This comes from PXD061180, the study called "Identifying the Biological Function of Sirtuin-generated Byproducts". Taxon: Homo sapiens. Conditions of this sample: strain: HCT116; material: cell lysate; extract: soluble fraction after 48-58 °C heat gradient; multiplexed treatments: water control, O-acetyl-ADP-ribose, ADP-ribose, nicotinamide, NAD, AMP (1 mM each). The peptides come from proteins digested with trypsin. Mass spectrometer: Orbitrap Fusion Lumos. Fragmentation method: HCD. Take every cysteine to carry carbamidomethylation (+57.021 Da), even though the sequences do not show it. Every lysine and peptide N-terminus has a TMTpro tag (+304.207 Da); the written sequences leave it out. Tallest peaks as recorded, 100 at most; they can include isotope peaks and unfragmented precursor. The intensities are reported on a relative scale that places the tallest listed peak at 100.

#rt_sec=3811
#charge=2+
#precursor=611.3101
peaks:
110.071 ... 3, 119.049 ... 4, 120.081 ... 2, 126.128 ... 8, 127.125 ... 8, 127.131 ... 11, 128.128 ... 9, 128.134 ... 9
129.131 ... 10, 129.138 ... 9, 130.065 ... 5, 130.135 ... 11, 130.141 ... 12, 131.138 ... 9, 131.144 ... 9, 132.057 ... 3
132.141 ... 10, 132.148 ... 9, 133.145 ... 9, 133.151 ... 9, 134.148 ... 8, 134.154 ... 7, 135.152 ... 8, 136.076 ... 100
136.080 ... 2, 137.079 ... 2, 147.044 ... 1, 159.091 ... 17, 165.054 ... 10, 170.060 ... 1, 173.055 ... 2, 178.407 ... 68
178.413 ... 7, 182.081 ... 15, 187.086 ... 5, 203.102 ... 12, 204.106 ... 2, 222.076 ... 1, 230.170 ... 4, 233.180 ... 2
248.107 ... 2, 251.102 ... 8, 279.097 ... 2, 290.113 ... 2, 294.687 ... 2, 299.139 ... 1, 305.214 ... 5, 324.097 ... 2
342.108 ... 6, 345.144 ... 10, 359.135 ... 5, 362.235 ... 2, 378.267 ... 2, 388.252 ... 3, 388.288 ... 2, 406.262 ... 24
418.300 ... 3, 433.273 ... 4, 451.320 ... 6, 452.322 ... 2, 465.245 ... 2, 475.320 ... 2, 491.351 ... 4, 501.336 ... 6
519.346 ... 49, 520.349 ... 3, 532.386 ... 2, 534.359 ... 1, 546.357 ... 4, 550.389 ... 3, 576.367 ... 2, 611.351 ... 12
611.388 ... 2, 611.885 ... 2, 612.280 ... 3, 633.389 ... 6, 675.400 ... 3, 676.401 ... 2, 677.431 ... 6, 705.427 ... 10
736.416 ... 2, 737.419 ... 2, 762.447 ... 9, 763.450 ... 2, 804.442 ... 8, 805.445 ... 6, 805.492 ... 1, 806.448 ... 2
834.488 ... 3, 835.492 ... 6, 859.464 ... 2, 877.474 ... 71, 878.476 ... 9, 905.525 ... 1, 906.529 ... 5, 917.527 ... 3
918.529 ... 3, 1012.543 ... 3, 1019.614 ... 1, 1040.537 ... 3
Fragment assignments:
  136.076 imm. Y
  877.474 b5
  519.346 b2
  406.262 b1
  159.091 imm. W
  182.081 y1
  130.141 reporter
  127.131 reporter
  130.135 reporter
  129.131 reporter
  345.144 y2
  705.427 b3
  132.141 reporter
  131.138 reporter
  128.134 reporter
  131.144 reporter
  762.447 b4
  132.148 reporter
  133.151 reporter
  128.128 reporter
  129.138 reporter
  878.476 b5 M+1
  133.145 reporter
  127.125 reporter
  251.102 int DY-CO
  134.148 reporter
  135.152 reporter
  126.128 reporter
  134.154 reporter
  677.431 a3
  501.336 b2-H2O
  305.214 whole tag
  359.135 int WGD
  491.351 a2
  1012.543 a6
  520.349 b2 M+1
  1040.537 b6
  173.055 int GD
  137.079 imm. Y M+1
  763.450 b4 M+1
  378.267 a1
  279.097 int DY
  859.464 b5-H2O
Assignment: TLWGDYY, 0.99
Mods: only the fixed ones
Precursor mass error: +1.5 ppm
Matched intensity: 67%
Bonds covered: 6 of 6
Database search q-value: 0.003
Source protein: Elongation factor-like GTPase 1 (EFL1, Q7Z2Z2)
Stretches of unproven order: none